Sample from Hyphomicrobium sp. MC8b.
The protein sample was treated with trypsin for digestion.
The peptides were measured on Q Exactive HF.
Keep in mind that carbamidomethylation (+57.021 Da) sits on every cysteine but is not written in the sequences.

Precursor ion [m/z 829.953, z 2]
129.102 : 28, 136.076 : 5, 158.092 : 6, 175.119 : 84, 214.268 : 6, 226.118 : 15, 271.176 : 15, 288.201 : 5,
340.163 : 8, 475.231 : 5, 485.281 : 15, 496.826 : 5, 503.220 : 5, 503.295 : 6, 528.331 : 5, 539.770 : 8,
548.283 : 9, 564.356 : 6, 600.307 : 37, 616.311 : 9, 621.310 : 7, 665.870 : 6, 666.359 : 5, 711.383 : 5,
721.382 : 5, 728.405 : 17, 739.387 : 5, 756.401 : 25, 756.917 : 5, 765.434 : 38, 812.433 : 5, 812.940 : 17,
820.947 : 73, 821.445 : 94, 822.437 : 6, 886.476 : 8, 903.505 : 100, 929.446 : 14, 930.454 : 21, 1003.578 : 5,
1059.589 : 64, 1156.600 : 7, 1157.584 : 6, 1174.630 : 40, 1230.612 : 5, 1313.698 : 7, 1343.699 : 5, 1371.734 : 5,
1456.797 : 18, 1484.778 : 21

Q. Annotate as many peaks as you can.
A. 175.12: y1 +R; 288.20: y2 +L; 564.36: y4 +YI; 903.51: y7 +PQN; 1059.59: y9 +GV; 1174.63: y10 +D; 665.87: y11^2 +R; 765.43: y13^2 +AK; 485.28: b4; 600.31: b5 +D; 756.40: b7 +GV; 548.28: b10^2 +PQN; 1484.78: b13 +YIL; 158.09: y1-NH3; 271.18: y2-NH3; 886.48: y7-NH3; 1156.60: y10-H2O; 1157.58: y10-NH3; 1313.70: y11-NH3; 756.92: y13-NH3^2; 739.39: b7-NH3; 539.77: b10-NH3^2; 621.31: b11-NH3^2; 728.41: a7; 1456.80: a13; 820.95: parent-H2O^2; 821.45: parent-NH3^2; 226.12: internal PQ; 340.16: internal PQN; 616.31: internal PQNYI; 136.08: imm Y

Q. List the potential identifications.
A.
#1 EAKRDGVPQNYILR - 99%

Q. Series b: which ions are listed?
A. b4, b5, b7, b10 and b13.

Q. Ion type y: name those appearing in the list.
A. y1, y2, y4, y7, y9, y10, y11 and y13.